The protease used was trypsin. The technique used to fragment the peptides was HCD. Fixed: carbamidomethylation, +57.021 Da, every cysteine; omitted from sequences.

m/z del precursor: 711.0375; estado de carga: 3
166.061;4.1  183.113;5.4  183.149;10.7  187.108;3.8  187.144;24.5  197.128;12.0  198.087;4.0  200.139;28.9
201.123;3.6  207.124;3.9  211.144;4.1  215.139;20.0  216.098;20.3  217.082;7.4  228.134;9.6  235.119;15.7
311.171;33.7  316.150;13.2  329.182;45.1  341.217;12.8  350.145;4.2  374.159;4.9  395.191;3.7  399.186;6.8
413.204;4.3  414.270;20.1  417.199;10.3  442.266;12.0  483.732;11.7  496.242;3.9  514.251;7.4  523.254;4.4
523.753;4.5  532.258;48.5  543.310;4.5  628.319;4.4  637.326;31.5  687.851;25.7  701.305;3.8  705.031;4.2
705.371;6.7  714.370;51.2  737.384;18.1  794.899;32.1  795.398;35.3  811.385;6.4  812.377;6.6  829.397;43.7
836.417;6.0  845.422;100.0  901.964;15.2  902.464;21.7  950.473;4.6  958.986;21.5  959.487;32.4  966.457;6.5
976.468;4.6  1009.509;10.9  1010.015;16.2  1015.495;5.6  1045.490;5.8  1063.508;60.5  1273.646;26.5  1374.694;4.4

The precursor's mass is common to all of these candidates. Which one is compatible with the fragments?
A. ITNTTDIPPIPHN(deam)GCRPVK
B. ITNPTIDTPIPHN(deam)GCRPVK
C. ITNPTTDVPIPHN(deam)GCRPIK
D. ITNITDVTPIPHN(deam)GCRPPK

Answer: D
Matched b and y ion counts: 5 for A, 5 for B, 7 for C and 21 for D.

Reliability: confident
Fragment ions: 845.422 = y15^2, 1063.508 = y9, 714.370 = y6, 532.258 = y9^2, 329.182 = b3, 829.397 = y7, 795.398 = y14^2 iso1, 311.171 = b3-H2O, 959.487 = y17^2 iso1, 794.899 = y14^2, 637.326 = y11^2, 200.139 = int(NI-CO), 1273.646 = y11, 687.851 = y12^2, 187.144 = a2, 902.464 = y16^2 iso1, 958.986 = y17^2, 216.098 = int(TN), 414.270 = a4, 215.139 = b2, 737.384 = y13^2, 1010.015 = y18^2 iso1, 235.119 = int(PH), 901.964 = y16^2, 316.150 = int(TDV), 341.217 = y3, 442.266 = b4, 197.128 = b2-H2O, 483.732 = y8^2, 1009.509 = y18^2, 183.149 = int(PI-CO), 417.199 = int(TDVT), 228.134 = int(NI), 217.082 = int(TD), 705.371 = p-H2O^3 iso1, 812.377 = y7-NH3, 966.457 = y8, 836.417 = y15-H2O^2, 183.113 = int(VT-H2O), 374.159 = int(GCR), 950.473 = y17-NH3^2, 543.310 = b5, 1374.694 = y12, 413.204 = int(DVTP), 350.145 = int(PHN(deam)), 705.031 = p-H2O^3, 211.144 = int(PI), 198.087 = int(TN-H2O), 207.124 = int(PH-CO), 201.123 = int(VT)